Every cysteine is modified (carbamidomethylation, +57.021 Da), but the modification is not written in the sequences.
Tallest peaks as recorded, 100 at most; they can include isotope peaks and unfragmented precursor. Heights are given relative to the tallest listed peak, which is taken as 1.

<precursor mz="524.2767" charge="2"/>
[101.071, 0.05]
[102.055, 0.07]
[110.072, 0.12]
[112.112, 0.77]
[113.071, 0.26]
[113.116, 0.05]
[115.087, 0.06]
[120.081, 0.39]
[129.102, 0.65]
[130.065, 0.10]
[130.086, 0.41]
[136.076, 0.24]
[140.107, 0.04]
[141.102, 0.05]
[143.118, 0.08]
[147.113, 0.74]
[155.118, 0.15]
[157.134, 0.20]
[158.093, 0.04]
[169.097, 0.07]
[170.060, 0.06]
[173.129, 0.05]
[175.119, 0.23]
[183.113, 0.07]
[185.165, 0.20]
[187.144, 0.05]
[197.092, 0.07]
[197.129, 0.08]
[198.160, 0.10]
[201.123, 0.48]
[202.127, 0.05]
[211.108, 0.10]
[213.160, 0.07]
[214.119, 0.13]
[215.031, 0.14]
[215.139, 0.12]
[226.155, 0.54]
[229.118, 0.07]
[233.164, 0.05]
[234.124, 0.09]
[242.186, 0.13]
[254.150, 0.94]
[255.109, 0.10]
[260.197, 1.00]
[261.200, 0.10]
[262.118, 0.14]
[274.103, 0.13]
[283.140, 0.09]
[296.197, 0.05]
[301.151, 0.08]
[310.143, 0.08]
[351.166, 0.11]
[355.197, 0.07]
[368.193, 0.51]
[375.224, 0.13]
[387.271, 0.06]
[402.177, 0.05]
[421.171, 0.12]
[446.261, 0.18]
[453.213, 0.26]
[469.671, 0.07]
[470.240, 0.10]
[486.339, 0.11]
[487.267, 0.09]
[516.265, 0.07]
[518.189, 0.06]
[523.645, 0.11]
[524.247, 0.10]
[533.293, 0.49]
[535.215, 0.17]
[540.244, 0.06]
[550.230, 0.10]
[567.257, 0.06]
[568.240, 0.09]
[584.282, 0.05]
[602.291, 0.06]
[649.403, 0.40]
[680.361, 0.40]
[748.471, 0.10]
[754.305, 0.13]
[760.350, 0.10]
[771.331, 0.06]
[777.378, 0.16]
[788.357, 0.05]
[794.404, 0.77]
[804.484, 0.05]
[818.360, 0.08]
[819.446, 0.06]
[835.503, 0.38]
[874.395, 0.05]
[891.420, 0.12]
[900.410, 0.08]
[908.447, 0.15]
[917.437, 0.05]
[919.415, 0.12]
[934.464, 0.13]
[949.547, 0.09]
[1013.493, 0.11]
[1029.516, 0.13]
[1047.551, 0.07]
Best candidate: (+26.02)-INNFSADIK (very likely, 85%); else something unlisted (long shot, 15%)
Share of listed intensity explained: 59%
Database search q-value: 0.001
Protein's organism: Homo sapiens
Residues whose order the peaks leave open: none
Fragment assignments: y1 at 147.113, y2 at 260.197, y3 at 375.224, y4 at 446.261, y5 at 533.293, y6 at 680.361, y7 at 794.404, y8 at 908.447, b1 at 140.107, b2 at 254.150, b3 at 368.193, b5 at 602.291, b7 at 788.357, y1-18 at 129.102, y1-17 at 130.086, y2-18 at 242.186, y5-17 at 516.265, y7-17 at 777.378, y8-17 at 891.420, b3-17 at 351.166, b5-18 at 584.282, b7-17 at 771.331, a1 at 112.112, a2 at 226.155, precursor at 1047.551, internal-DI-28 at 201.123, internal-DI at 229.118, internal-NF-28 at 234.124, internal-NF at 262.118, internal-SAD at 274.103, internal-FSAD at 421.171, immonium F at 120.081, a1 isotope at 113.116, internal-DI-28 isotope at 202.127, y2 isotope at 261.200

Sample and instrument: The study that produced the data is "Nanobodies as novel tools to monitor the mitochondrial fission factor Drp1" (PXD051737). This sample is of Homo sapiens origin. Conditions of this sample: strain: HEK293; material: cell lysate pull-down (bound fraction); extract: nanotrap immunoprecipitation. The sample was digested using trypsin. Measured on Q Exactive HF. Fragment m/z values are singly charged equivalents where a charge could be assigned, and as recorded otherwise.